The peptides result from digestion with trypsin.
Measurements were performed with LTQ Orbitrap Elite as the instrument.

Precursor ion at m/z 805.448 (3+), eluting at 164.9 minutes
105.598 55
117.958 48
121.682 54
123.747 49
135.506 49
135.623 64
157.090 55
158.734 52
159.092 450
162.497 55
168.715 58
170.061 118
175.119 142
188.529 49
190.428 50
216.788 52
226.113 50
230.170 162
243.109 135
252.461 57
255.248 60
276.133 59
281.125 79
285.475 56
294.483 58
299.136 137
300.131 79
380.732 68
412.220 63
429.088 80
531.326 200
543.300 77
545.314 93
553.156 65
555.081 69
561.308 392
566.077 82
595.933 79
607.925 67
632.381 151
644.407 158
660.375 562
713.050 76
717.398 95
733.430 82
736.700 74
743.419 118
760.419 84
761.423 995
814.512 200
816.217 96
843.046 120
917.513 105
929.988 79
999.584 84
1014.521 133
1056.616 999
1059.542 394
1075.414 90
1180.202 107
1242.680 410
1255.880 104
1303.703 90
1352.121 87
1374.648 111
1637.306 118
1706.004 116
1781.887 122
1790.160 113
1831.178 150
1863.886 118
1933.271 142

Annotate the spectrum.
175.119	y1 +R
531.326	y5
644.407	y6 +L
814.512	y8 +GL
999.584	y10 +GQ
1056.616	y11 +G
1242.680	y12 +W
561.308	b3 +(tmt)-ETT
660.375	b4 +V
761.423	b5 +T
1059.542	b8 +PSN
543.300	b3-H2O
743.419	b5-H2O
632.381	a4
733.430	a5
243.109	int(GGQ)
281.125	int(PSN-H2O)
299.136	int(PSN)
300.131	int(GGQG)
412.220	int(PSNL)
159.092	immonium W
230.170	intact tag

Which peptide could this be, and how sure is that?
(tmt)-ETTVTPSNLWGGQGLLGVSIR - confident

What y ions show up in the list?
y1, y5, y6, y8, y10, y11 and y12.